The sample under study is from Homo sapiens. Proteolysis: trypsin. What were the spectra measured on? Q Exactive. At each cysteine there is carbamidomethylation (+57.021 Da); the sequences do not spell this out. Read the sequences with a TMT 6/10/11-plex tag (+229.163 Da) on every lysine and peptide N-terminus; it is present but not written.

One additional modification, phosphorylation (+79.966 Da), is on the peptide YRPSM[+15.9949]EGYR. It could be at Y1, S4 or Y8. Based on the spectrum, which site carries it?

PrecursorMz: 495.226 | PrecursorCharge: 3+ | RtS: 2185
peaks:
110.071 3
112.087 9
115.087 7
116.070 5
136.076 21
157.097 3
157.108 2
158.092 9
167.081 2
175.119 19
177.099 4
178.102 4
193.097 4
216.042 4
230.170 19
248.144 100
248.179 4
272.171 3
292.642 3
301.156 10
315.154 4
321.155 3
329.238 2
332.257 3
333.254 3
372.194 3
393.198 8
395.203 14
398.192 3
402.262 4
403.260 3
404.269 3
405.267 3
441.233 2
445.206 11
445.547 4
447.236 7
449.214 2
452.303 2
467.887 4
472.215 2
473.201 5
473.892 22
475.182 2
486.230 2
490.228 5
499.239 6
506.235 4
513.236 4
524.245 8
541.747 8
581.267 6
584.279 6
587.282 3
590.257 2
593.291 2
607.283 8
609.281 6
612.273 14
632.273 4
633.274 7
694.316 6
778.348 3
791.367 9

A fit to b2^2 at 315.154 and b1 at 473.201 is obtained with Y1 and not with S4. The assignment to Y1 agrees with y3 at 395.203, b1 at 473.201 and y4 at 524.245, while the assignment to Y8 does not. Y[+79.9663]RPSM[+15.9949]EGYR, modified at Y1.

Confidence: 0.99
Identified fragments: {"precursor-CH4SO^3": 473.892, "imm Y": 136.076, "y1": 175.119, "intact tag": 230.170, "y3": 395.203, "b2-NH3": 612.273, "a1": 445.206, "y7-CH4SO": 791.367, "imm R-NH3": 112.087, "y1-NH3": 158.092, "y5-CH4SO": 607.283, "y4": 524.245, "y6-CH4SO": 694.316, "b1": 473.201, "y8^2": 506.235, "imm Y(ph)": 216.042, "b2^2": 315.154, "b4-H2O^2": 398.192, "y2-NH3": 321.155, "y1-H2O": 157.108}